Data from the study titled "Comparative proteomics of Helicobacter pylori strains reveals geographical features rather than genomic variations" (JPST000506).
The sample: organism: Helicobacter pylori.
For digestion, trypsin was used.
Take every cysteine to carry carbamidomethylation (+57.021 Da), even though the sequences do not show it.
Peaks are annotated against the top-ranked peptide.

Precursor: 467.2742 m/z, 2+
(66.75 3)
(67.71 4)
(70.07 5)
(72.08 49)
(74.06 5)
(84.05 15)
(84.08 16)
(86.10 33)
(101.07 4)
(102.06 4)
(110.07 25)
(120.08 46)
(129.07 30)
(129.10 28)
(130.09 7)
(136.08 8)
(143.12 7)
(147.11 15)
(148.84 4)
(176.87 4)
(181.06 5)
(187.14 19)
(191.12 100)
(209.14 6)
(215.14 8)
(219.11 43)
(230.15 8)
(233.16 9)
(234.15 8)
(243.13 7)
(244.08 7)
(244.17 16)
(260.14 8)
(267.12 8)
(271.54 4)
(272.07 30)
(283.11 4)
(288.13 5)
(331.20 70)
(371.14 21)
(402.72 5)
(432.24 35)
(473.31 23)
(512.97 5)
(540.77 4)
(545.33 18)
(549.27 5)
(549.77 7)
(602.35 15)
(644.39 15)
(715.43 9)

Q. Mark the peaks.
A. 70.07 = immonium P, 74.06 = immonium T, 84.05 = immonium E-H2O, 84.08 = immonium K-NH3, 86.10 = immonium L/I, 102.06 = immonium E, 120.08 = immonium F, 129.10 = y1-H2O, 130.09 = y1-NH3, 147.11 = y1, 191.12 = a2, 219.11 = b2, 244.17 = y2, 473.31 = y4, 602.35 = y5, 715.43 = y6

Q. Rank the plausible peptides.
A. AFLETKPK (prob. 0.98)

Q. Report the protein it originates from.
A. Dihydrofolate synthase/folylpolyglutamate synthase (RGC53_03910, A0AAW8XCW2, Helicobacter pylori), residues 14 to 21; it is shared, with other genes numbering 33.

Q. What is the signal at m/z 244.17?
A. m/z 244.17 is identified as y2, representing the last 2 residues (PK), charge 1+.

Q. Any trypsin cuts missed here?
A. No missed sites.

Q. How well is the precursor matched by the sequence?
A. The mass error is +0.8 ppm, as the calculated m/z is 467.2738.